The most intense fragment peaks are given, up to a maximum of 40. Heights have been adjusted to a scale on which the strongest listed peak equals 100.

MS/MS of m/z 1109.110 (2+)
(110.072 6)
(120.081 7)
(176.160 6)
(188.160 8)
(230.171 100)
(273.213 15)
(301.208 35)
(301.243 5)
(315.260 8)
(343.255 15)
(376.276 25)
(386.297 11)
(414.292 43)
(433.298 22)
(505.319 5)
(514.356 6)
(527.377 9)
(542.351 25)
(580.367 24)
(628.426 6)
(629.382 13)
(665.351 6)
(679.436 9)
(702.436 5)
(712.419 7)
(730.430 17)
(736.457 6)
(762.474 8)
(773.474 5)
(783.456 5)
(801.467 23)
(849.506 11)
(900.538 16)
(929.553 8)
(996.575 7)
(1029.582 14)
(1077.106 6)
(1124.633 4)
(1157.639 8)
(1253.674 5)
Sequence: [+229.1629]-ALQSTAVEQFSM[+15.9949]VFGK[+229.1629] (confidence 99%)
Modifications: a TMT 6/10/11-plex tag on the N-terminus, oxidation on M12 and a TMT 6/10/11-plex tag on K16
Intensity explained: 85%
Cleavages seen: 13 of 15
Source protein: Atypical kinase COQ8A, mitochondrial (Coq8a, Q60936)
Residues: 42-57
Taxon: Mus musculus
Order not fixed by the main ion series: F10-M12
Peak identities: imm. F (120.081), cleaved tag (230.171), a1 (273.213), b1 (301.208), y1 (376.276), a2 (386.297), b2 (414.292), y2 (433.298), a3 (514.356), b3 (542.351), y3 (580.367), b4 (629.382), y4 (679.436), a5 (702.436), b5-H2O (712.419), b5 (730.430), y5-CH4SO (762.474), a6 (773.474), b6-H2O (783.456), b6 (801.467), y6-CH4SO (849.506), b7 (900.538), y7-CH4SO (996.575), b8 (1029.582), precursor-CH4SO^2+ (1077.106), y8-CH4SO (1124.633), b9 (1157.639), y9-CH4SO (1253.674)

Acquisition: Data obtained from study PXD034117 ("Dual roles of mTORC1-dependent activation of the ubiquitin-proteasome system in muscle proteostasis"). Taxon: Mus musculus. The protein sample was treated with trypsin for digestion. Spectrometer: Q Exactive HF.